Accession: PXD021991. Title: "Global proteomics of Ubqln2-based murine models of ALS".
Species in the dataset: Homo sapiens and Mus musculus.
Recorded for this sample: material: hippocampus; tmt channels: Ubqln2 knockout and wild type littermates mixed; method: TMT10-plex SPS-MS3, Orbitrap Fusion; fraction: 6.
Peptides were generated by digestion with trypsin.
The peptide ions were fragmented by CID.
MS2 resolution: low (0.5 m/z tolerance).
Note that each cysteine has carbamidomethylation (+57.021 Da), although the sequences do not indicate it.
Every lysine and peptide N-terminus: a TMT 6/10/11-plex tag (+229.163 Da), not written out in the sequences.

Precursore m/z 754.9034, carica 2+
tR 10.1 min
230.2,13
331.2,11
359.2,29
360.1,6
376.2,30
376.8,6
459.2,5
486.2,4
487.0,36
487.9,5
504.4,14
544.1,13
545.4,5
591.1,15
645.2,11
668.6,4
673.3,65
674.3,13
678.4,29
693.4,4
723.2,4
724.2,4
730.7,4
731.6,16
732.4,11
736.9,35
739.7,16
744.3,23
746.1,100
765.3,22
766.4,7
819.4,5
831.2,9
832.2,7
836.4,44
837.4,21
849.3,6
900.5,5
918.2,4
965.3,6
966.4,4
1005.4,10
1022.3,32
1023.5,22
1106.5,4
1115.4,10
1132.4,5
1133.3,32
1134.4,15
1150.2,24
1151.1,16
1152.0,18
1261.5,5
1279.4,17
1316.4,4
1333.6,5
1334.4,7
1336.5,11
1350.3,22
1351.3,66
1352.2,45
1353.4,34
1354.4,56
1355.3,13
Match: EQGEASSSQK (99%)
Formula: C56[13C]8H107N15[15N]2O24
Calculated monoisotopic mass: 1507.7884 Da
Share of listed intensity explained: 56%
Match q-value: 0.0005
Order not shown by the fragments: none
Ions assigned: 331.2 -> a1 | 359.2 -> b1 | 360.1 -> b1+i | 376.2 -> y1 | 459.2 -> a2 | 486.2 -> y2-H2O | 487.0 -> b2 | 487.9 -> b2+i | 504.4 -> y2 | 544.1 -> b3 | 591.1 -> y3 | 645.2 -> a4 | 673.3 -> b4 | 674.3 -> b4+i | 678.4 -> y4 | 744.3 -> b5 | 746.1 -> precursor-H2O^2 | 765.3 -> y5 | 766.4 -> y5+i | 819.4 -> y6-NH3 | 831.2 -> b6 | 836.4 -> y6 | 837.4 -> y6+i | 918.2 -> b7 | 965.3 -> y7 | 966.4 -> y7+i | 1005.4 -> b8 | 1022.3 -> y8 | 1115.4 -> b9-H2O | 1132.4 -> y9-H2O | 1133.3 -> b9 | 1134.4 -> b9+i